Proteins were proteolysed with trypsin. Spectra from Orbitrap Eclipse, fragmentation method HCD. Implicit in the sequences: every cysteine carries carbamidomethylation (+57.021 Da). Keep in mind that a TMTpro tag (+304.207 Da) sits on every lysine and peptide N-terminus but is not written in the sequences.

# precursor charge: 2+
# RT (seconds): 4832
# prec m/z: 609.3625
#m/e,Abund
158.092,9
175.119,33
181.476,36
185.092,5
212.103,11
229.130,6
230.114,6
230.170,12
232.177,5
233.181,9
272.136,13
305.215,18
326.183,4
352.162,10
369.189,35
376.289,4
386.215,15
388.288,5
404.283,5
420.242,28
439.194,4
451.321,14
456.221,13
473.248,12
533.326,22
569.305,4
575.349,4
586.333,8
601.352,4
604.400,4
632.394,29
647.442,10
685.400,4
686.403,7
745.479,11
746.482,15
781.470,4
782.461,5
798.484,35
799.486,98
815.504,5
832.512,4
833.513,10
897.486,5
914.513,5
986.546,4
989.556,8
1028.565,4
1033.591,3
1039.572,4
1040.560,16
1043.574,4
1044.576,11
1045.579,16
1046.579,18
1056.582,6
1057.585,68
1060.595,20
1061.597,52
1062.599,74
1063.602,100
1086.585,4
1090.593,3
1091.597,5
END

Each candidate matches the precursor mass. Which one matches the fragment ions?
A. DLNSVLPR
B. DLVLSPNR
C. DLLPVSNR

B, i.e. DLVLSPNR. Match counts for b and y ions: 5 for A, 11 for B and 5 for C.

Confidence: confident
Marked peaks:
  175.119 y1
  386.215 y3
  473.248 y4
  586.333 y5
  685.400 y6
  798.484 y7
  420.242 b1
  533.326 b2
  632.394 b3
  745.479 b4
  832.512 b5
  158.092 y1-NH3
  272.136 y2-NH3
  369.189 y3-NH3
  456.221 y4-NH3
  569.305 y5-NH3
  604.400 a3
  305.215 whole tag